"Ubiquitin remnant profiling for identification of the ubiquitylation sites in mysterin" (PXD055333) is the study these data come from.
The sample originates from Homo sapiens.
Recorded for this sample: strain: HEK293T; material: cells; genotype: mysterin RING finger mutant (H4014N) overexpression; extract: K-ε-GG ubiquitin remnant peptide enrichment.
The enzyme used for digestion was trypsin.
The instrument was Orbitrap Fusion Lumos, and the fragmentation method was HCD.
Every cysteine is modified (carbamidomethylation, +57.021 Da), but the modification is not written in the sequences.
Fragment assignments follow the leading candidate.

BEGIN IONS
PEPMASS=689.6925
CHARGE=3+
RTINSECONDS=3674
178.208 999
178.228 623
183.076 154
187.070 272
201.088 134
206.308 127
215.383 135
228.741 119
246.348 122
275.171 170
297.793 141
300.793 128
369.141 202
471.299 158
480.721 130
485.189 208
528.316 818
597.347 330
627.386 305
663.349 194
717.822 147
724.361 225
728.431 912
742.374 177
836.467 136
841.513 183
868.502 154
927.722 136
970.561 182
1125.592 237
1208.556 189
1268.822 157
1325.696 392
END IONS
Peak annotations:
- b2-H2O, 183.076
- internal GE, 187.070
- b2, 201.088
- y2, 275.171
- b4-H2O, 369.141
- y4, 471.299
- internal PEEE, 485.189
- y5, 528.316
- y6, 627.386
- y12^2+, 663.349
- b6-H2O, 724.361
- y7, 728.431
- b6, 742.374
- y8, 841.513
- y9, 970.561
- b10-H2O, 1208.556
- y12, 1325.696
First choice: EAGELK(gg)PEEEITVGPVQK - 99%
PTMs: a diglycine remnant of ubiquitin on K6
Formula: C89H147N23O33
Calculated monoisotopic mass: 2066.0532 Da
Precursor error: +1.2 ppm
Backbone bonds with an ion: 9 of 17
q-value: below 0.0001
Species: Homo sapiens
Precursor neutral mass: 2066.056 Da
Stretches of unproven order: E1-A2, G3-K6, P7-E9, P15-V16, Q17-K18